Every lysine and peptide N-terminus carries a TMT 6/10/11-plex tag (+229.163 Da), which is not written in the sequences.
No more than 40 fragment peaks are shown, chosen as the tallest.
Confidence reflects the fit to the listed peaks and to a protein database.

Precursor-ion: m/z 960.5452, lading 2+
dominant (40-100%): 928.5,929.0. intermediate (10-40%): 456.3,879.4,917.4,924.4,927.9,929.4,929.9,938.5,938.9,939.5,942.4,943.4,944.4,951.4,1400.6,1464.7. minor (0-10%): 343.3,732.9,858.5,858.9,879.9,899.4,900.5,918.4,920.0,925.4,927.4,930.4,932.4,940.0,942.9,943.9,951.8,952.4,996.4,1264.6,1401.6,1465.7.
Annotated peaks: 996.4 y7; 1464.7 y12; 732.9 y12++; 343.3 b1; 456.3 b2; 924.4 b7; 951.4 precursor-H2O++; 925.4 b7 M+1; 1465.7 y12 M+1
Suggested sequence: IIPQGADSTM(+15.99)LATK
How sure: tentative, 60%
Neutral mass: 1919.076 Da

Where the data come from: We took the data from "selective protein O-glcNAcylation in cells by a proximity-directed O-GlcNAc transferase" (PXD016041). The analysed material came from Homo sapiens. Enzyme: trypsin. Peptides were fragmented with CID and the spectra were recorded on LTQ Orbitrap. The fragment scans are low resolution (about ±0.5 m/z).